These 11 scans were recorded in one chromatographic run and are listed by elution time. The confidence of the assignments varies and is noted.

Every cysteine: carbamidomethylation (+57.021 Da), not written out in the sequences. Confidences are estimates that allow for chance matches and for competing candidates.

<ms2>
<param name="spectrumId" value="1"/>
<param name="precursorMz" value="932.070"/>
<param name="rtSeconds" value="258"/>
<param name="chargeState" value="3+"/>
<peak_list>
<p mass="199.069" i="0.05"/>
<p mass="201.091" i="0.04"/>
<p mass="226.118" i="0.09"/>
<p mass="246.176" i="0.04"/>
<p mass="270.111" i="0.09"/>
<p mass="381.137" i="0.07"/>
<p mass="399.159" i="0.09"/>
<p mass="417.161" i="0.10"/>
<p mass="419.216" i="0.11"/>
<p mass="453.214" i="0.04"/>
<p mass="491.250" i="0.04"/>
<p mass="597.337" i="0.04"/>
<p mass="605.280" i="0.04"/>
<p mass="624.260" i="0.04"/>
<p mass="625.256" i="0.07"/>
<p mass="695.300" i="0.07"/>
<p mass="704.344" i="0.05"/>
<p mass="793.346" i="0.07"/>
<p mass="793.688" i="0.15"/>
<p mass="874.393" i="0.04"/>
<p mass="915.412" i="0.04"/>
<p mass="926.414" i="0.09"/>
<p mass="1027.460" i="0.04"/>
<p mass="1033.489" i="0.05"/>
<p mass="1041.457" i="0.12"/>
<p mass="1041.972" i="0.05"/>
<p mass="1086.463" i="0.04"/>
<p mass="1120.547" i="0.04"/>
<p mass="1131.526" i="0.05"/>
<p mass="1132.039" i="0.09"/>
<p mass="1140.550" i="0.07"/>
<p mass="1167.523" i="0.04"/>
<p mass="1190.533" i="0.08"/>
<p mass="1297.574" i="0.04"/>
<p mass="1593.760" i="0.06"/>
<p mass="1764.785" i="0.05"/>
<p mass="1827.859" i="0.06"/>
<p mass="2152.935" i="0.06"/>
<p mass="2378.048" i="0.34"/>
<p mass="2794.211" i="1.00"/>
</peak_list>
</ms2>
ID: EASEPQASS[Phospho]PHPSTSTSTDLVDEDVK
P(correct): 0.75
Alternative assignments: EASEPQAS[Phospho]SPHPSTSTSTDLVDEDVK (prob. 0.15)
Matched peaks (best match):
- 270.111: b3-H2O
- 417.161: b4
- 605.280: y5
- 624.260: b6-H2O
- 625.256: b6-NH3
- 695.300: b7-H2O
- 704.344: y6
- 1033.489: y9
- 1041.457: y19++
- 1086.463: b21-H2O++
- 1120.547: y10
- 1140.550: y22-H3PO4++
- 1297.574: y24++
- 1593.760: y15
- 1764.785: b18-H3PO4
- 1827.859: y17
- 2152.935: y20
- 2378.048: y22
- 2794.211: p

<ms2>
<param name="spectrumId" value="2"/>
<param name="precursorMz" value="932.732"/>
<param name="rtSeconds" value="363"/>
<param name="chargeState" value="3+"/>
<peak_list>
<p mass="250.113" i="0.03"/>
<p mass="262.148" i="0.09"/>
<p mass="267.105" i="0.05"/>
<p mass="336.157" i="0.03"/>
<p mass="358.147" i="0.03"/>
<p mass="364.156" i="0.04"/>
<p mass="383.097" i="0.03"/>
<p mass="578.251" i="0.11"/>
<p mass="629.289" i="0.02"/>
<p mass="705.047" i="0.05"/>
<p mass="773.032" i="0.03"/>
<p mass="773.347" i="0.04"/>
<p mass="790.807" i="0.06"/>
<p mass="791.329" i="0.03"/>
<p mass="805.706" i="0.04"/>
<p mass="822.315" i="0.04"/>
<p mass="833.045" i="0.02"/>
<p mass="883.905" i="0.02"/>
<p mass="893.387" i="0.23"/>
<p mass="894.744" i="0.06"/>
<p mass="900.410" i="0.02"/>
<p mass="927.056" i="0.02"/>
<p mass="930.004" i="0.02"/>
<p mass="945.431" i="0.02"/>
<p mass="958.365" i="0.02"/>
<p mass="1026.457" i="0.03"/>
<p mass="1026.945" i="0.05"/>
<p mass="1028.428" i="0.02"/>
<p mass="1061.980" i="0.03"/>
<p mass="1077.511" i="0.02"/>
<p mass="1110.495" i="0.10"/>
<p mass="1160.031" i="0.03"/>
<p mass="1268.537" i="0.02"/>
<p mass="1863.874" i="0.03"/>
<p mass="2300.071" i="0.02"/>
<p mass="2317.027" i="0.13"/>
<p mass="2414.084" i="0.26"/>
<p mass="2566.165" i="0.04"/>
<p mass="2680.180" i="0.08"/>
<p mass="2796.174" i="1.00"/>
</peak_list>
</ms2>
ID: GGST[Phospho]PPPAYEEAVQRPAADEDSNDSR
P(correct): 0.55
Alternative assignments: GGS[Phospho]TPPPAYEEAVQRPAADEDSNDSR (prob. 0.30)
Matched peaks (best match):
- 262.148: y2
- 383.097: b4
- 578.251: y5
- 822.315: y7
- 927.056: p-NH3+++
- 1026.457: y18++
- 1061.980: y19++
- 1110.495: y20++
- 2317.027: y21
- 2414.084: y22
- 2796.174: p

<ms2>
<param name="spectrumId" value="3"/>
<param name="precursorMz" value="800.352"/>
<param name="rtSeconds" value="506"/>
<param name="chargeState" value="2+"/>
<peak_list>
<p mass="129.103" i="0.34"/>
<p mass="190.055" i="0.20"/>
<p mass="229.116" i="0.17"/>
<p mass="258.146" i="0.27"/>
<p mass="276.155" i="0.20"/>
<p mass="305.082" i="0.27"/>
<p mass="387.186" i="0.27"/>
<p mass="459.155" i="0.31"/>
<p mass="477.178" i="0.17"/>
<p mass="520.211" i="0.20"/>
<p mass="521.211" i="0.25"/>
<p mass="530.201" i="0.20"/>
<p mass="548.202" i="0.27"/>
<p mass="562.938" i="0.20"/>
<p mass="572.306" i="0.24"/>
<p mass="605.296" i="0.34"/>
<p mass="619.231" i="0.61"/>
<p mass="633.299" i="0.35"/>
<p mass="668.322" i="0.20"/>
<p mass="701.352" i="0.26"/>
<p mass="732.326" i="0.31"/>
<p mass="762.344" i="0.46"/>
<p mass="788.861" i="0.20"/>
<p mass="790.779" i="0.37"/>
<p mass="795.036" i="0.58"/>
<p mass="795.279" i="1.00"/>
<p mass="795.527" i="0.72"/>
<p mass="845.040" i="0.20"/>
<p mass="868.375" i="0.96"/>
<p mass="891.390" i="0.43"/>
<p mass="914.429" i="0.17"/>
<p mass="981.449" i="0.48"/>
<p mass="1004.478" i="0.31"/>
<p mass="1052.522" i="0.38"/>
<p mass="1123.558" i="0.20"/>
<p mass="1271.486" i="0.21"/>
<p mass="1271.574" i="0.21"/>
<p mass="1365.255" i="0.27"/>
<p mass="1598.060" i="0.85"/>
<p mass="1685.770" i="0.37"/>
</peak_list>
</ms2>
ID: [Acetyl]-M[Oxidation]DATAALPTS[Phospho]PSATK
P(correct): 0.55
Alternative assignments: [Acetyl]-M[Oxidation]DATAALPTSPS[Phospho]ATK (prob. 0.25); [Acetyl]-M[Oxidation]DATAALPTSPSAT[Phospho]K (prob. 0.20)
Matched peaks (best match):
- 129.103: y1-H2O
- 190.055: b1
- 305.082: b2
- 459.155: b4-H2O
- 520.211: a5
- 530.201: b5-H2O
- 548.202: b5
- 572.306: y6-H3PO4
- 619.231: b6
- 732.326: b7
- 868.375: y8
- 981.449: y9
- 1052.522: y10
- 1123.558: y11

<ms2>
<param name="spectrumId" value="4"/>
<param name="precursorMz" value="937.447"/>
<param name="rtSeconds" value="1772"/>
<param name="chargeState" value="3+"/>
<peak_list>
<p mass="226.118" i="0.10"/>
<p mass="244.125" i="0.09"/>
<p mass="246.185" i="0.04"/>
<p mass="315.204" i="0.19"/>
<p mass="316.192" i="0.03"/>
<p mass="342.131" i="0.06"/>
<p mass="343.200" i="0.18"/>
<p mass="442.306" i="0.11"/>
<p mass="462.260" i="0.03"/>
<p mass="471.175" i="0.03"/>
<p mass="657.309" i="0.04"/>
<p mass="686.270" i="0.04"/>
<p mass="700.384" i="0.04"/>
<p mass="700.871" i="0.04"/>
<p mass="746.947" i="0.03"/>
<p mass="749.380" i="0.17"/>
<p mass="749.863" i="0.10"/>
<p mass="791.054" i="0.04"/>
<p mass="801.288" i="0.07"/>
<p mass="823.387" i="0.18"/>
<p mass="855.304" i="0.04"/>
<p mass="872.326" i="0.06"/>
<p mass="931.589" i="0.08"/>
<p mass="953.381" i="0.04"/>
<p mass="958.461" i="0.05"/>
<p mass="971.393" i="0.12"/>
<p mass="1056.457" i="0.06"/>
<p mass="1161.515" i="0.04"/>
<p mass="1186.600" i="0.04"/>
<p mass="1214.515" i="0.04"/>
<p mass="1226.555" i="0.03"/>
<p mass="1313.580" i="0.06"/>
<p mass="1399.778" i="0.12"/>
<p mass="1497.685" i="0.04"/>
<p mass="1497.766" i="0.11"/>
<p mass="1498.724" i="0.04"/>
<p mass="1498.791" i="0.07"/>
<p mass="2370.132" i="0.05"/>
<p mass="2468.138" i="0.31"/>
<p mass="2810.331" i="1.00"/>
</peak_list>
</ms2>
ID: VSGVPEDESQDAVPSSQS[Phospho]PAHAIPVVK
P(correct): 0.65
Alternative assignments: VSGVPEDESQDAVPSS[Phospho]QSPAHAIPVVK (prob. 0.15); VSGVPEDESQDAVPS[Phospho]SQSPAHAIPVVK (prob. 0.10)
Matched peaks (best match):
- 226.118: b3-H2O
- 244.125: b3
- 246.185: y2
- 315.204: a4
- 342.131: internal PED
- 343.200: b4
- 442.306: y4
- 471.175: internal PEDE
- 686.270: internal PEDESQ
- 700.384: y14-H3PO4++
- 749.380: y14++
- 931.589: y9
- 1214.515: b12
- 1313.580: b13
- 1399.778: y14-H3PO4
- 1497.685: b15
- 1497.766: y14
- 2370.132: y23-H3PO4
- 2468.138: y23
- 2810.331: p

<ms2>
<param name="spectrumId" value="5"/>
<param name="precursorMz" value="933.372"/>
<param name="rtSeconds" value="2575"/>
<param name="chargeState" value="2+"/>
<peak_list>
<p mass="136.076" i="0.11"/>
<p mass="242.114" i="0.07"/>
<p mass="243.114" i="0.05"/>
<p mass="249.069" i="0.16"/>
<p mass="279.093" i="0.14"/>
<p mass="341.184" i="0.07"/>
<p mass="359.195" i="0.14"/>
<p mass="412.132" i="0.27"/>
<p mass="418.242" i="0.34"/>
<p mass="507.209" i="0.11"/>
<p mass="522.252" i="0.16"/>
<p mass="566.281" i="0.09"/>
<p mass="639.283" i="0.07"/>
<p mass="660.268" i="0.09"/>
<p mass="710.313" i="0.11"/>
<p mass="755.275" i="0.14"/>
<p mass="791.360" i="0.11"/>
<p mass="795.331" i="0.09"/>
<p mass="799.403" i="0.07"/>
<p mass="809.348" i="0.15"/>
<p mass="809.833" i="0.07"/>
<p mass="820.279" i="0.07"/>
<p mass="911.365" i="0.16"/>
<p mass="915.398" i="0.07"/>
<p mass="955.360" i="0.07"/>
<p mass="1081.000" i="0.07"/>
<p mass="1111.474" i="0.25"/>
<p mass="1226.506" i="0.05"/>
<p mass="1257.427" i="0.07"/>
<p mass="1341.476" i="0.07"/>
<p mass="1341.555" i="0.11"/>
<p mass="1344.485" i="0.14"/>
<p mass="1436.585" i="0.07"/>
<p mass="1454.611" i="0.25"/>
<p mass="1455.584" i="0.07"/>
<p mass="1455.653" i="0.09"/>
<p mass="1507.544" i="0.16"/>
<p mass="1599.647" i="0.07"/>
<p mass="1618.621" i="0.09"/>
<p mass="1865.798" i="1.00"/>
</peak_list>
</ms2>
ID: SATVYSGECGVDDLYDD
P(correct): 0.90
Modified residues: only the fixed ones | Calculated monoisotopic mass: 1864.7309 Da | Residues whose order the peaks leave open: S1-V4, S6-C9, G10-V11, D13-L14
Matched peaks:
- 136.076: imm. Y
- 242.114: b3-H2O
- 249.069: y2
- 341.184: b4-H2O
- 359.195: b4
- 412.132: y3
- 507.209: y4-H2O
- 522.252: b5
- 755.275: y6
- 911.365: y8
- 1111.474: b11
- 1226.506: b12
- 1344.485: y12
- 1436.585: b14-H2O
- 1454.611: b14
- 1507.544: y13
- 1599.647: b15-H2O

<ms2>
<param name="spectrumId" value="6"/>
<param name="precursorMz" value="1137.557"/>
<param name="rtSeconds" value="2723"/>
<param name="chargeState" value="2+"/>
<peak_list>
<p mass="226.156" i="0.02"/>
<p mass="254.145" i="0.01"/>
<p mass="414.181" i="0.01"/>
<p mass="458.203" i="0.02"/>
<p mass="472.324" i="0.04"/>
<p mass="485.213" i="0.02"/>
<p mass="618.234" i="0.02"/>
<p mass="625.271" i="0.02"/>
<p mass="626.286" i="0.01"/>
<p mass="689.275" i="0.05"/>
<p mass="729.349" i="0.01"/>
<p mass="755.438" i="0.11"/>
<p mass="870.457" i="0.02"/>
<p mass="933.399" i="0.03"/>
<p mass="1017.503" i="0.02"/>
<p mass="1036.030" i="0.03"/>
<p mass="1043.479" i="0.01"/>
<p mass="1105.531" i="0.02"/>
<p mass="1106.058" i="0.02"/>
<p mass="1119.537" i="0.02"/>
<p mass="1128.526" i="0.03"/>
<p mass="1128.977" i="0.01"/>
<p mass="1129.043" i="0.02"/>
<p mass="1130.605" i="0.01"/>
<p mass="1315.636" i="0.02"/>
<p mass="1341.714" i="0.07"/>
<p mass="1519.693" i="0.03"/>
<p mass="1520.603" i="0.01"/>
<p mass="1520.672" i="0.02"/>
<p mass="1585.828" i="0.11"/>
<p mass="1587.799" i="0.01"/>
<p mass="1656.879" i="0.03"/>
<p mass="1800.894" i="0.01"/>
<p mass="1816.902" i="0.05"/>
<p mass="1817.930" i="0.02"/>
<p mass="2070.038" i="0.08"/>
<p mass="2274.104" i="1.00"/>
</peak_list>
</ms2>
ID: GM[Oxidation]PGVCAPFPNIFDPADLLAR
P(correct): 0.90
Modified residues: oxidation on M2 | Calculated monoisotopic mass: 2273.0973 Da | Residues whose order the peaks leave open: G1-M2, P3-V5, P8-F9, P10-N11, I12-F13, P15-D17, L18-R21
Matched peaks:
- 414.181: internal PGVC
- 458.203: b5
- 472.324: y4
- 485.213: internal PGVCA
- 618.234: b6
- 625.271: b7-CH4SO
- 689.275: b7
- 755.438: y7
- 870.457: y8
- 933.399: b9
- 1129.043: p-NH3++
- 1130.605: y10
- 1341.714: y12
- 1519.693: b14
- 1585.828: y14
- 1656.879: y15
- 1816.902: y16
- 2070.038: y19
- 2274.104: p

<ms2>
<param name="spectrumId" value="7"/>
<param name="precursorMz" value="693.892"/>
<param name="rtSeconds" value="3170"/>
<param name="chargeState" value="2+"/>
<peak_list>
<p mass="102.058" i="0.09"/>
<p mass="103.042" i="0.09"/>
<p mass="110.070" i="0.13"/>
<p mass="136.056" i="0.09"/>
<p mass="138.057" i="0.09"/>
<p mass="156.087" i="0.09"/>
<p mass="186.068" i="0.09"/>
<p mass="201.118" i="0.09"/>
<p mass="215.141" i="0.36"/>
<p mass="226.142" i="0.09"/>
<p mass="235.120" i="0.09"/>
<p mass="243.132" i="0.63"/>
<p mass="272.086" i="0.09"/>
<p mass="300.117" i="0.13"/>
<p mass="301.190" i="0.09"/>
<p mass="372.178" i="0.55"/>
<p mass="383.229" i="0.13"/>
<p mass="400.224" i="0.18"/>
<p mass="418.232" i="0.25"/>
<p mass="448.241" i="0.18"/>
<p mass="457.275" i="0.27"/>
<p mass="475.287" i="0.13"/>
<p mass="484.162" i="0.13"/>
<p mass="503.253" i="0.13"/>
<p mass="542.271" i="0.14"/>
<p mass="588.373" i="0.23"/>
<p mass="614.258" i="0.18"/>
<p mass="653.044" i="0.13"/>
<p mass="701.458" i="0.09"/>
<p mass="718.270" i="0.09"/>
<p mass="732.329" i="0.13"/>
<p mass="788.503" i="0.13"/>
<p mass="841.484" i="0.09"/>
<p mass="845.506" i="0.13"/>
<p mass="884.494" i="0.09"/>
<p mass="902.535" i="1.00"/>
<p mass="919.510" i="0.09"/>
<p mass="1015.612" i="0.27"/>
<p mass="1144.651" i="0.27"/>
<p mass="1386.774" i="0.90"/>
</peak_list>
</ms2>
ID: LEEIGGSIIGGTIK
P(correct): 0.90
Modified residues: none | Calculated monoisotopic mass: 1385.7766 Da | Residues whose order the peaks leave open: L1-E2, G10-K14
Matched peaks:
- 215.141: a2
- 243.132: b2
- 372.178: b3
- 457.275: y5-H2O
- 475.287: y5
- 588.373: y6
- 701.458: y7
- 788.503: y8
- 845.506: y9
- 902.535: y10
- 1015.612: y11
- 1144.651: y12

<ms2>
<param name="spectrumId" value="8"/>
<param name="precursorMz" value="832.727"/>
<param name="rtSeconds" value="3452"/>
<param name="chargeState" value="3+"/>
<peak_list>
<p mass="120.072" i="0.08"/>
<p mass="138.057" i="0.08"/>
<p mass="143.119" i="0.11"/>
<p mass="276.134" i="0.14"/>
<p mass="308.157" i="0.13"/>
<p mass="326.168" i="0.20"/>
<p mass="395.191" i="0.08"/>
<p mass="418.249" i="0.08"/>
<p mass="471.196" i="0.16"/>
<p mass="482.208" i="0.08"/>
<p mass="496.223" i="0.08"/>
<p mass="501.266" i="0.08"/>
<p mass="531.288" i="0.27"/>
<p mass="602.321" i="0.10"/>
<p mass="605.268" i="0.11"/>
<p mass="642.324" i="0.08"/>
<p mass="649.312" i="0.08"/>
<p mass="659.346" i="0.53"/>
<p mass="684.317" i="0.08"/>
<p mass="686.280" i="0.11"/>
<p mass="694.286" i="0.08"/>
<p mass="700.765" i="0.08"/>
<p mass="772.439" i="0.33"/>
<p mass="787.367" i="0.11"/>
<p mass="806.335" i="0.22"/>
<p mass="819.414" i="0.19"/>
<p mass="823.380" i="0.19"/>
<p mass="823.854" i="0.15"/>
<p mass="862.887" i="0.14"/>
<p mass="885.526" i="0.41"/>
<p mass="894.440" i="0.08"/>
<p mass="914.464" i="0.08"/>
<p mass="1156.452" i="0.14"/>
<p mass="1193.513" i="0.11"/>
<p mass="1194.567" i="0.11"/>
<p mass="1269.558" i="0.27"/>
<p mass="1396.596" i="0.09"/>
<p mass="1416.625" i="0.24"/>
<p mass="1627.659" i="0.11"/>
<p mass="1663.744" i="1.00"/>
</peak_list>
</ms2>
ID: AVPTNEELM[Oxidation]ESS[Phospho]QVLLGAAQGQK
P(correct): 0.30
Alternative assignments: AVPTNEELM[Oxidation]ES[Phospho]SQVLLGAAQGQK (prob. 0.20); AVPT[Phospho]NEELM[Oxidation]ESSQVLLGAAQGQK (prob. 0.10)
Matched peaks (best match):
- 143.119: a2
- 531.288: y5
- 602.321: y6
- 642.324: y7-NH3
- 659.346: y7
- 684.317: internal PTNEEL
- 772.439: y8
- 885.526: y9

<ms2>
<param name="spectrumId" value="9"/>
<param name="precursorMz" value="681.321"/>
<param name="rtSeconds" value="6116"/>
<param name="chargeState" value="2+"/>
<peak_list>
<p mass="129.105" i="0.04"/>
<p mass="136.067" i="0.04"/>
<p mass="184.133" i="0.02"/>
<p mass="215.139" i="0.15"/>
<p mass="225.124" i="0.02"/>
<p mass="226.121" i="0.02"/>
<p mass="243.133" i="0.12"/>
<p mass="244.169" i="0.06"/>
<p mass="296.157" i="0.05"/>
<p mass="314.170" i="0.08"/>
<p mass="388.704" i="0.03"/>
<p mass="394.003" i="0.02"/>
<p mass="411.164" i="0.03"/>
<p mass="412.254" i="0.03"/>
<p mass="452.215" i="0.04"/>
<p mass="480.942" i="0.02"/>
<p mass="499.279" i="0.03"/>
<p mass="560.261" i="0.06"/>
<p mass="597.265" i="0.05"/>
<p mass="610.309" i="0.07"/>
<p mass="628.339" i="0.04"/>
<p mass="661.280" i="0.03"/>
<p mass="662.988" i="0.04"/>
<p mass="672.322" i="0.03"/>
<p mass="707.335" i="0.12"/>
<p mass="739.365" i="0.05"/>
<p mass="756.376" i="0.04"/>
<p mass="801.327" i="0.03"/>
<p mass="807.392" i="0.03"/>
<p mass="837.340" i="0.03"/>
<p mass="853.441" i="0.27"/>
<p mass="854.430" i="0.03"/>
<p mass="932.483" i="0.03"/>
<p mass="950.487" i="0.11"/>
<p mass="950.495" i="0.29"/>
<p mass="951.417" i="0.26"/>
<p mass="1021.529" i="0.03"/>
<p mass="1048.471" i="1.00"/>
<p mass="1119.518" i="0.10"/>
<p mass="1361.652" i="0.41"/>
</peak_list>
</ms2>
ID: ELAPPQESVS[Phospho]PK
P(correct): 0.99
Modified residues: phosphorylation on S10 | Calculated monoisotopic mass: 1360.6276 Da | Residues whose order the peaks leave open: E1-L2, P5-E7, S8-V9, P11-K12
Matched peaks:
- 215.139: a2
- 225.124: b2-H2O
- 226.121: internal PQ
- 243.133: b2
- 244.169: y2
- 296.157: b3-H2O
- 314.170: b3
- 411.164: y3
- 412.254: y4-H3PO4
- 452.215: internal PPQE
- 560.261: y10++
- 597.265: y5
- 628.339: y6-H3PO4
- 672.322: p-H2O++
- 837.340: y7-NH3
- 853.441: y8-H3PO4
- 950.495: y9-H3PO4
- 951.417: y8
- 1021.529: y10-H3PO4
- 1048.471: y9
- 1119.518: y10

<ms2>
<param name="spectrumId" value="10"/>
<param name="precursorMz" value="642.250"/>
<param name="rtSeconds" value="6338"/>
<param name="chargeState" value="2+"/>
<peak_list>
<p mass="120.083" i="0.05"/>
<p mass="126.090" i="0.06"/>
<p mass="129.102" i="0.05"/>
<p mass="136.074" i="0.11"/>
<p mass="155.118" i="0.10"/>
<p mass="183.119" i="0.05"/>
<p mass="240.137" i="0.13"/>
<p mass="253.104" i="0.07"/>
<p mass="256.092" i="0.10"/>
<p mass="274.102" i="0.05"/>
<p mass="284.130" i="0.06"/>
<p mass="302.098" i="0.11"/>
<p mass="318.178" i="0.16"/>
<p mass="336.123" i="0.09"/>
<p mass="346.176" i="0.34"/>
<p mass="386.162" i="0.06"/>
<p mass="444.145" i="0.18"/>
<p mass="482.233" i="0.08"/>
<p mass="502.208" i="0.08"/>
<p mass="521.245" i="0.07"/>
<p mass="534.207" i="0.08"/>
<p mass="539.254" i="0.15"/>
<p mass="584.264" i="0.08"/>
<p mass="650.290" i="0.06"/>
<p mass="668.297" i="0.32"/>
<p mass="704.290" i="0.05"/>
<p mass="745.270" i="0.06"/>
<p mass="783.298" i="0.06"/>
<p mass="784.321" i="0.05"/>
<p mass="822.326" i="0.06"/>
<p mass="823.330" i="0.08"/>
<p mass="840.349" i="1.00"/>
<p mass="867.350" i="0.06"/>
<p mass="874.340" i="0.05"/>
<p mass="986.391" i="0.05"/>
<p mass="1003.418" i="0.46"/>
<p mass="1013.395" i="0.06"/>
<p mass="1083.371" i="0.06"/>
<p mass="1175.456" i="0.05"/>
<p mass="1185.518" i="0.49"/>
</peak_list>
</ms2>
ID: S[Phospho]LYGDEGYGSR
P(correct): 0.99
Modified residues: phosphorylation on S1 | Calculated monoisotopic mass: 1282.4867 Da | Residues whose order the peaks leave open: S1-L2, G4-D5, Y8-R11
Matched peaks:
- 136.074: imm. Y
- 302.098: internal GDE
- 346.176: b3-H3PO4
- 444.145: b3
- 482.233: y4
- 502.208: y9++
- 521.245: y5-H2O
- 539.254: y5
- 650.290: y6-H2O
- 668.297: y6
- 704.290: b7-H3PO4
- 822.326: y8-H2O
- 823.330: y8-NH3
- 840.349: y8
- 867.350: b8-H3PO4
- 986.391: y9-NH3
- 1003.418: y9

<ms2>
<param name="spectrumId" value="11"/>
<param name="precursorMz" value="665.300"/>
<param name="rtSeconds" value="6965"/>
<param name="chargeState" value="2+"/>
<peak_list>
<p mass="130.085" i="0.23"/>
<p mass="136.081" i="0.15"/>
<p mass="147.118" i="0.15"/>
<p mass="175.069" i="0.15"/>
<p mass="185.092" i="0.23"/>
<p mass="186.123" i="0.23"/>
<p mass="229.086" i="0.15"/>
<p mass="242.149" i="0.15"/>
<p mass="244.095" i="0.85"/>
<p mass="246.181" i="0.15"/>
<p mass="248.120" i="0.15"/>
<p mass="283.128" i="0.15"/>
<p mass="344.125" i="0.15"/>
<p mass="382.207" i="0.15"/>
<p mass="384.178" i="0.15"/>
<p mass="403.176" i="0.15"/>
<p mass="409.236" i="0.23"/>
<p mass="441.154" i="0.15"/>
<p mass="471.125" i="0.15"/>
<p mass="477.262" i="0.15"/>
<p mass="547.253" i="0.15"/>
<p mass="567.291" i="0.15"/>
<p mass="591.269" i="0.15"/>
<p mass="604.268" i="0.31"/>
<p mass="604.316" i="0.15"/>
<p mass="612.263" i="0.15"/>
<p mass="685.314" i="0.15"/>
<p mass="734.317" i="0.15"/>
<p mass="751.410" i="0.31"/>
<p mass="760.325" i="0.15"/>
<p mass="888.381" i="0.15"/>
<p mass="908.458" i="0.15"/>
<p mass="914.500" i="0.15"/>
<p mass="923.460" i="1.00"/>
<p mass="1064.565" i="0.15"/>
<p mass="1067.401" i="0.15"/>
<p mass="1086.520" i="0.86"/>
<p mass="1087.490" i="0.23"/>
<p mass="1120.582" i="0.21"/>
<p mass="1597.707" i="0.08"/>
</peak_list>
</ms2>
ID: DQYGDNDLYVK
P(correct): 0.90
Modified residues: none | Calculated monoisotopic mass: 1328.5885 Da | Residues whose order the peaks leave open: D1-Q2, G4-D5, N6-Y9, V10-K11
Matched peaks:
- 130.085: y1-NH3
- 244.095: b2
- 246.181: y2
- 751.410: y6
- 923.460: y8
- 1067.401: b9-NH3
- 1086.520: y9

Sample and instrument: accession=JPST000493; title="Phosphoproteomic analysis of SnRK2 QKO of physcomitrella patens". The study looks for phosphoproteins that act downstream of SnRK2 protein kinases in abscisic acid (ABA) signalling in the moss Physcomitrella patens. Phosphoproteomes of a SnRK2 quadruple knockout mutant were measured by label-free LC-MS/MS, presumably alongside wild type. Sample conditions: organism: Physcomitrella patens. Protein cleavage by trypsin. Measured on TripleTOF 5600.